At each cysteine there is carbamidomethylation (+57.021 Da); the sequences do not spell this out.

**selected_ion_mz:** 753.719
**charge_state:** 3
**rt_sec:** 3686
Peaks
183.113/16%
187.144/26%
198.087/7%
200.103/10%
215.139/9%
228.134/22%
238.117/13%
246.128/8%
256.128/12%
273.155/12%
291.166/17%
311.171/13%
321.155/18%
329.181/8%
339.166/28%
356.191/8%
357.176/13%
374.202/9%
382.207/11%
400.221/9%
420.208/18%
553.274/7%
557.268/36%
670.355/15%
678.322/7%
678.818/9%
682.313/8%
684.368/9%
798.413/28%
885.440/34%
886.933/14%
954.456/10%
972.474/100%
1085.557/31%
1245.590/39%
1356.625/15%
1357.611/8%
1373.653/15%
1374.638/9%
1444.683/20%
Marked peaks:
291.166: y3
420.208: y4
557.268: y5
670.355: y6
798.413: y8
885.440: y9
972.474: y10
1085.557: y11
1245.590: y12
1373.653: y13
1444.683: y14
886.933: y18++
273.155: b2
374.202: b3
954.456: y10-H2O
1356.625: y13-NH3
678.322: y13-H2O++
678.818: y13-NH3++
256.128: b2-NH3
356.191: b3-H2O
357.176: b3-NH3
684.368: b7-H2O
187.144: internal TL-CO
200.103: internal AQ
215.139: internal TL
228.134: internal LGG
329.181: internal TLGG
Candidate peptides:
1) K(+43.01)TTLGGTLAQCISSGALHEGSK (confidence 0.75)
2) (+43.01)-KTTLGGTLAQCISSGALHEGSK (confidence 0.15)

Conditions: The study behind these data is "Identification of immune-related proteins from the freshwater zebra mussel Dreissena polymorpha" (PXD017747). organism=Dreissena polymorpha. Digestion: trypsin. Mass spectrometer: Q Exactive HF.